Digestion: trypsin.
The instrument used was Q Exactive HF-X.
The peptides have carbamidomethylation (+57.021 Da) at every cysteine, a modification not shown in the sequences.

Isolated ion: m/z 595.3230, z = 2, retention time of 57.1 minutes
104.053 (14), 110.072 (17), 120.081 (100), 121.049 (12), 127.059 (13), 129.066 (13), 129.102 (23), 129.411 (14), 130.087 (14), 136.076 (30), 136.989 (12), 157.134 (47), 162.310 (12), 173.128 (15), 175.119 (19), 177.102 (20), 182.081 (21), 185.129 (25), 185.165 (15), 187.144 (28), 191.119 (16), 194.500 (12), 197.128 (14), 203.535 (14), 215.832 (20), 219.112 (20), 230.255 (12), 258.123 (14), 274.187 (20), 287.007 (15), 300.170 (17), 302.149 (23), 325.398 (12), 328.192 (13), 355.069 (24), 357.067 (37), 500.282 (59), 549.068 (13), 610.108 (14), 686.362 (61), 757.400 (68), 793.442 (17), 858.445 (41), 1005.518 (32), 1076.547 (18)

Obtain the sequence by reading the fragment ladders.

The neutral mass of the precursor (m/z 595.3230, 2+) is 1188.631 Da.

In the y series, reading runs from the C-terminus and begins at water plus a proton (19.018):
y1 175.119: +156.101 = R
y2 274.187: +99.068 = V
y4 500.282: +226.095 = possibly E + P
y5 686.362: +186.080 = W
y6 757.400: +71.038 = A
y7 858.445: +101.045 = T
y8 1005.518: +147.073 = F
y9 1076.547: +71.029 = A
Between the last y ion and the whole peptide (MH+): 113.09 = L/I

Together the steps give LAFTAW<gap 226.095>VR, with each open stretch written as its mass. Each L may be isoleucine.

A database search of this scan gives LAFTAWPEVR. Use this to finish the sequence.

Gap 226.095 -> PE (226.095)
Its calculated mass is 1188.629 Da, and the precursor gives 1188.631.

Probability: 0.99
Assignments: {"imm(F)": 120.081, "a2": 157.134, "y1": 175.119, "b2": 185.129, "internal AF-CO": 191.119, "internal AF": 219.112, "internal AW": 258.123, "y2": 274.187, "y4": 500.282, "y5": 686.362, "y6": 757.400, "y7": 858.445, "y8": 1005.518, "y9": 1076.547}